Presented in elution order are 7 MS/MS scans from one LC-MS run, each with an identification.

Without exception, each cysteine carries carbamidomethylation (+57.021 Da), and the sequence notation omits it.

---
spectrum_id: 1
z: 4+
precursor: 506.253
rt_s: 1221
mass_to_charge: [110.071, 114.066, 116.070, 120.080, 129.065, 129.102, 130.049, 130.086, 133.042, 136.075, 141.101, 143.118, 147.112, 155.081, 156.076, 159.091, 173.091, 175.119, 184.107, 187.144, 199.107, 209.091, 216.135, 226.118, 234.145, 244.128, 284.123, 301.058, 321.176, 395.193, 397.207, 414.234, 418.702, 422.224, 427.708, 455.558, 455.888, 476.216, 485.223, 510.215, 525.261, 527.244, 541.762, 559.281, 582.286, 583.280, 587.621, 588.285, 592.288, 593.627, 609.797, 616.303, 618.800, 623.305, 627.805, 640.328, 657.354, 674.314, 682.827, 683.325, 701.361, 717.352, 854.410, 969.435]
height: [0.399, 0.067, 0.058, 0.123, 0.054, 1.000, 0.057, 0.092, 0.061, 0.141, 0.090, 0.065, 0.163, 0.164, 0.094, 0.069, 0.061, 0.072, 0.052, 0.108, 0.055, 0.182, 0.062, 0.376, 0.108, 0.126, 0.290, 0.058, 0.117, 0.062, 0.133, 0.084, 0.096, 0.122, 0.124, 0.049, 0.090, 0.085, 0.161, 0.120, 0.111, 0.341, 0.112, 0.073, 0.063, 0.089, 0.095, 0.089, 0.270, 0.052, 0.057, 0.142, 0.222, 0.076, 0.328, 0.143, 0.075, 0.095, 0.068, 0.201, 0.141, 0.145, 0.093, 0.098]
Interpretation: DKPGELQATLDHTGHTSSK
Match confidence: 0.99
Neutral mass: 2020.983 Da
Ions assigned:
110.071  immonium H
129.102  y_1-18
130.086  y_1-17
147.112  y_1
155.081  internal PG
173.091  internal AT
216.135  a_2
226.118  b_2-18
234.145  y_2
244.128  b_2
284.123  internal PGE
321.176  y_3
395.193  y_11^3
397.207  internal PGEL
414.234  internal LQAT
418.702  y_8-18^2
422.224  y_4
427.708  y_8^2
476.216  y_9-18^2
485.223  y_9^2
510.215  b_5-17
525.261  internal PGELQ
527.244  b_5
541.762  y_10^2
559.281  y_5
583.280  y_11-18^2
592.288  y_11^2
593.627  y_17^3
616.303  y_6
618.800  y_12-18^2
623.305  b_6-17
627.805  y_12^2
640.328  b_6
682.827  y_13-18^2
683.325  y_13-17^2
717.352  y_7
854.410  y_8
969.435  y_9

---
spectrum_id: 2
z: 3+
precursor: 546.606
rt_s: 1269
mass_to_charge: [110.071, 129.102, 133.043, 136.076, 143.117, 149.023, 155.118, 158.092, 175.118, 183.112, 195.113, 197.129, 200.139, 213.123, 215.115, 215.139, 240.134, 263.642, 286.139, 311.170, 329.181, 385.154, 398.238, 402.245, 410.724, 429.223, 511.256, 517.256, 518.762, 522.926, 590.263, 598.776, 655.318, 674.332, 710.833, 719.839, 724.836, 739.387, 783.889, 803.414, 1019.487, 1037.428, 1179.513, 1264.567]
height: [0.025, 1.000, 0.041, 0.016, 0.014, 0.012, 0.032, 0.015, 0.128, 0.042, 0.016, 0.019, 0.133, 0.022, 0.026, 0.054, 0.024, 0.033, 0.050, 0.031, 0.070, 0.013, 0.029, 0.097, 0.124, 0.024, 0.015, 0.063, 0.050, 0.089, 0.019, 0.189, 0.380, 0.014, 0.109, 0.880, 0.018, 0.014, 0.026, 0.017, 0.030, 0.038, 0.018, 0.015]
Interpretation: AKEICSEFRDQVR
Match confidence: 0.99
Neutral mass: 1636.796 Da
Ions assigned:
133.043  immonium C(cam)
158.092  y_1-17
175.118  y_1
183.112  b_2-17
200.139  b_2
213.123  b_4-17^2
311.170  b_3-18
329.181  b_3
402.245  y_3
410.724  y_6^2
518.762  y_8^2
522.926  y_12^3
590.263  y_9-17^2
598.776  y_9^2
655.318  y_10^2
710.833  y_11-18^2
719.839  y_11^2
783.889  y_12^2
803.414  y_6-17
1019.487  y_8-17
1179.513  y_9-17

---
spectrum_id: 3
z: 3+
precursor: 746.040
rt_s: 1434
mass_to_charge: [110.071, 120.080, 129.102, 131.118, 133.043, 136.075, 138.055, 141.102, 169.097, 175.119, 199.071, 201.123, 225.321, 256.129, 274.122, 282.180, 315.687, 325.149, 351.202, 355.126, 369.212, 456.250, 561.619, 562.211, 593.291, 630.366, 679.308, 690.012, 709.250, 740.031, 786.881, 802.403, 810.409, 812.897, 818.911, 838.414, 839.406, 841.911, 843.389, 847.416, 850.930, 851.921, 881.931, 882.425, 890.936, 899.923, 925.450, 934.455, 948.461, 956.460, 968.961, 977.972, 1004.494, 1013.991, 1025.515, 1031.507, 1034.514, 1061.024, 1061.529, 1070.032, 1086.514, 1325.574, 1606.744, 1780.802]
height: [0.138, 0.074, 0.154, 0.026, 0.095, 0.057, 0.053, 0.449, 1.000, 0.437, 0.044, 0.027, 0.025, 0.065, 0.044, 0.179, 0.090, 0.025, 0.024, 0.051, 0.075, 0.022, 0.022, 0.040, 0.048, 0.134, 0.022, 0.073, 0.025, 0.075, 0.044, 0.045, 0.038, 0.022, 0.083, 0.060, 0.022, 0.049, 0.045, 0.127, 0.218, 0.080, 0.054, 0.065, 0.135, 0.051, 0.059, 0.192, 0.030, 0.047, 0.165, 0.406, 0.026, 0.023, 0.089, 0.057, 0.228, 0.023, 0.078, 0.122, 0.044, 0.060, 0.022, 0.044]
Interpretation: PAISSSGPAGSYRPYDEGLRR
Match confidence: 0.90
Neutral mass: 2235.098 Da
Ions assigned:
136.075  immonium Y
141.102  a_2
169.097  b_2
175.119  y_1
201.123  internal IS
282.180  b_3
315.687  y_5^2
351.202  b_4-18
369.212  b_4
456.250  b_5
562.211  internal PYDEG
630.366  y_5
690.012  y_19^3
740.031  prec-18^3
818.911  y_14^2
838.414  y_15-18^2
847.416  y_15^2
881.931  y_16-18^2
882.425  y_16-17^2
890.936  y_16^2
925.450  y_17-18^2
934.455  y_17^2
968.961  y_18-18^2
977.972  y_18^2
1025.515  y_19-18^2
1031.507  b_20^2
1034.514  y_19^2
1061.024  y_20-18^2
1070.032  y_20^2
1606.744  b_16

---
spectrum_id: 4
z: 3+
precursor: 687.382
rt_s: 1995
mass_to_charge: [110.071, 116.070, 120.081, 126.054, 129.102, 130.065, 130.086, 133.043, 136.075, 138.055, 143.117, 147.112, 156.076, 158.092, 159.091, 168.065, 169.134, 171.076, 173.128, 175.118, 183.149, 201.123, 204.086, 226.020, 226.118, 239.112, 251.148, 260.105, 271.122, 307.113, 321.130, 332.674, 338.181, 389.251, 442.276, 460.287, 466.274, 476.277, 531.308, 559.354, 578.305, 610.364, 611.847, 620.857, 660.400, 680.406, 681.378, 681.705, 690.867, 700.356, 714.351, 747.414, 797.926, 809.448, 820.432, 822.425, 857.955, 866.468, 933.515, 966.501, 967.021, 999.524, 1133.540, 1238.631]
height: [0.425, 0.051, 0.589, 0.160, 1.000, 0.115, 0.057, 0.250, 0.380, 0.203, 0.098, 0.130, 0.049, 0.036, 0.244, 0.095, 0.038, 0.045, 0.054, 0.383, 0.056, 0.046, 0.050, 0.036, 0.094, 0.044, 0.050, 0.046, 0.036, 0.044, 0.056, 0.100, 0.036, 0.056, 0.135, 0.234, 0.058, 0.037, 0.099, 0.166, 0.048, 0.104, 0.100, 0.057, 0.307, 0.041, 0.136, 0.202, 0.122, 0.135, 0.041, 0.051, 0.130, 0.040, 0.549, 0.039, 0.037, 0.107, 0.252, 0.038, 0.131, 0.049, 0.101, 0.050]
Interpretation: KSLHTLFGDKLCTVATLR
Match confidence: 0.99
Neutral mass: 2059.124 Da
Ions assigned:
110.071  immonium H
120.081  immonium F
133.043  immonium C(cam)
158.092  y_1-17
173.128  internal SL-28
175.118  y_1
201.123  internal SL
239.112  internal HT
251.148  internal LH
338.181  internal SLH
389.251  y_3
442.276  y_4-18
460.287  y_4
466.274  b_4
531.308  y_9^2
559.354  y_5
611.847  b_11-18^2
620.857  b_11^2
660.400  y_6
680.406  b_6
681.378  prec-18^3
681.705  prec-17^3
690.867  y_12^2
747.414  y_13^2
797.926  y_14^2
820.432  y_7
857.955  y_15-17^2
866.468  y_15^2
933.515  y_8
999.524  b_9

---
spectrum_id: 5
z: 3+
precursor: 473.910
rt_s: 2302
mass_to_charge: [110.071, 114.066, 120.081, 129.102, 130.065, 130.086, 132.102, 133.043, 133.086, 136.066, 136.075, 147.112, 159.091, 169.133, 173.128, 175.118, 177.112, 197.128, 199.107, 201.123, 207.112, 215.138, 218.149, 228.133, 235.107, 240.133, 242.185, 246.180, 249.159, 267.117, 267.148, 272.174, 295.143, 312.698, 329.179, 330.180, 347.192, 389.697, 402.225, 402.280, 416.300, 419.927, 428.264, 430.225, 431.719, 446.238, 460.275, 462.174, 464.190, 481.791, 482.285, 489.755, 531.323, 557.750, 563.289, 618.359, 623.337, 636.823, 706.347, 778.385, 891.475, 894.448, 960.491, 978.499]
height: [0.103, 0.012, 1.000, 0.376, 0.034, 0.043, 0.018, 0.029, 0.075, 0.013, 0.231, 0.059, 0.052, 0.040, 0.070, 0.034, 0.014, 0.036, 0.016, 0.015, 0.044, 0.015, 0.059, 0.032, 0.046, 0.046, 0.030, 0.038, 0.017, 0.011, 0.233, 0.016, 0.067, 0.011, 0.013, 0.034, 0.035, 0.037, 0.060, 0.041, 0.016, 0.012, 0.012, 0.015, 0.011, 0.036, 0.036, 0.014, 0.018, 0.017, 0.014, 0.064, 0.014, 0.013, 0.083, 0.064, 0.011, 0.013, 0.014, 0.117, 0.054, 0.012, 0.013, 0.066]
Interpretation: FFFSLCTDRVK
Match confidence: 0.99
Neutral mass: 1418.708 Da
Ions assigned:
120.081  immonium F
129.102  y_1-18
130.086  y_1-17
133.043  immonium C(cam)
147.112  y_1
173.128  internal SL-28
201.123  internal SL
207.112  internal FS-28
235.107  internal FS
246.180  y_2
267.148  a_2
295.143  b_2
389.697  y_6^2
402.280  y_3
446.238  y_7^2
489.755  y_8^2
563.289  y_9^2
618.359  y_5
636.823  y_10^2
778.385  y_6
891.475  y_7
960.491  y_8-18
978.499  y_8

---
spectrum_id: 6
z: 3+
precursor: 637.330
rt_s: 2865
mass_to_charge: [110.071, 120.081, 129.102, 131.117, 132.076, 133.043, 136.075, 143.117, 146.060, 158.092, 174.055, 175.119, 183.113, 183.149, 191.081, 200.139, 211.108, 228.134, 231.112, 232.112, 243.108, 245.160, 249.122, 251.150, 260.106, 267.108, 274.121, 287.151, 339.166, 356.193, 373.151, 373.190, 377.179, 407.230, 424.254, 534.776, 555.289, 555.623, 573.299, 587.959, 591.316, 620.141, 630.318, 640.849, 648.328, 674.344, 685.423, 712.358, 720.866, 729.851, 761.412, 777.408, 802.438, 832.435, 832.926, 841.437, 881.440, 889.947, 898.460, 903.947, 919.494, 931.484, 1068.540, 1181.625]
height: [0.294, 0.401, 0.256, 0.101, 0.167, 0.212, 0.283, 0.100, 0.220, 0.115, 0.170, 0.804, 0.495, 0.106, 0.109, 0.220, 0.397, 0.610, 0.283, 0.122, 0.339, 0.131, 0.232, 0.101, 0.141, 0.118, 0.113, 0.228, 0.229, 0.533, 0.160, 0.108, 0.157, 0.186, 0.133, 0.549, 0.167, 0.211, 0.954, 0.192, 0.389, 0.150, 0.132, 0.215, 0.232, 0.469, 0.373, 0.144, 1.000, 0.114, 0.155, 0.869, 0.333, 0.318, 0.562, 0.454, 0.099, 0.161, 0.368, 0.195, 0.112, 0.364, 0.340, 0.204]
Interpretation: LNQLCVLHEKTPVSDR selected as M+1
Match confidence: 0.90
Neutral mass: 1908.968 Da (M+1 peak)
Ions assigned:
110.071  immonium H
133.043  immonium C(cam)
158.092  y_1-17
175.119  y_1
200.139  a_2
211.108  b_2-17
228.134  b_2
232.112  internal CV-28
243.108  internal NQ
251.150  internal LH
260.106  internal CV
267.108  internal HE
274.121  internal LC
287.151  y_5^2
339.166  b_3-17
356.193  b_3
373.190  internal LCV
377.179  y_3
534.776  y_9^2
555.289  y_5-18
573.299  y_5
591.316  y_10^2
640.849  y_11^2
674.344  y_6
712.358  y_12-17^2
720.866  y_12^2
777.408  y_13^2
802.438  y_7
832.435  y_14-18^2
832.926  y_14-17^2
841.437  y_14^2
889.947  y_15-17^2
898.460  y_15^2
931.484  y_8
1068.540  y_9
1181.625  y_10

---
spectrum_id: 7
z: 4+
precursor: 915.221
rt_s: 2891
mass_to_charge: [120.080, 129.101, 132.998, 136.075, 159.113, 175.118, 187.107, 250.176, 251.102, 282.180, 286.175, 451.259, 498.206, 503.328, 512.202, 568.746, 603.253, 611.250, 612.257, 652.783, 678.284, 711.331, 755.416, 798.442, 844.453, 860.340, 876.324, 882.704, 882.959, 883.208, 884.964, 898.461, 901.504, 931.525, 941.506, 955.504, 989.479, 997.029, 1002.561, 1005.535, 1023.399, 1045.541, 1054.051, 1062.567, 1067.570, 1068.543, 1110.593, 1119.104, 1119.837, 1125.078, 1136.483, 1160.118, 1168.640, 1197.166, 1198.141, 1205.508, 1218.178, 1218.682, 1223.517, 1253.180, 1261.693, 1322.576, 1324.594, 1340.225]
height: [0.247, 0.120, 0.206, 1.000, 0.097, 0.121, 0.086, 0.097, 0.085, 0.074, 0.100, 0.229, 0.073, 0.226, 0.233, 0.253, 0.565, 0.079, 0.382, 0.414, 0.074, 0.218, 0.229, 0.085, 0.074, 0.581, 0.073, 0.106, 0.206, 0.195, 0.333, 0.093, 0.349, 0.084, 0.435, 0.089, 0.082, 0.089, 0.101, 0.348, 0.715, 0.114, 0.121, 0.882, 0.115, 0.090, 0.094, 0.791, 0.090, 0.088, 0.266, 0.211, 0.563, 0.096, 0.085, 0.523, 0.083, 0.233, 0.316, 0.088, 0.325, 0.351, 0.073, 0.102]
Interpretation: RMPCAEDYLSVVLNQLCVLHEKTPVSDRVTK
Match confidence: 0.90
Neutral mass: 3656.855 Da
Ions assigned:
129.101  y_1-18
136.075  immonium Y
159.113  internal SV-28
187.107  internal SV
286.175  internal SVV
451.259  y_8^2
503.328  y_4
512.202  b_8^2
568.746  b_9^2
603.253  b_10-18^2
612.257  b_10^2
652.783  b_11-18^2
711.331  b_12^2
755.416  y_13^2
860.340  b_7
884.964  y_15^2
901.504  y_8
941.506  y_16^2
997.029  y_17-17^2
1002.561  y_9
1005.535  y_17^2
1023.399  b_8
1054.051  y_18-17^2
1062.567  y_18^2
1110.593  y_19-17^2
1119.104  y_19^2
1136.483  b_9
1160.118  y_20-17^2
1168.640  y_20^2
1205.508  b_10-18
1218.178  y_21^2
1218.682  y_21^2 13C
1223.517  b_10
1253.180  y_22-17^2
1261.693  y_22^2
1322.576  b_11

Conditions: The sample was taken from Homo sapiens. Urine ultrafiltration separating proteins (retentate, digested) from endogenous peptides (filtrate); each fractionated into pooled fractions (3-5, 6, 7-9); LC-MS/MS on Q Exactive, duplicate injections. Experimental condition: material: urine; clinical group: healthy; extract: protein fraction (ultrafiltration retentate, digested); fraction: fraction 7-9; method: LC-MS/MS, Q Exactive. Fragmentation type: HCD.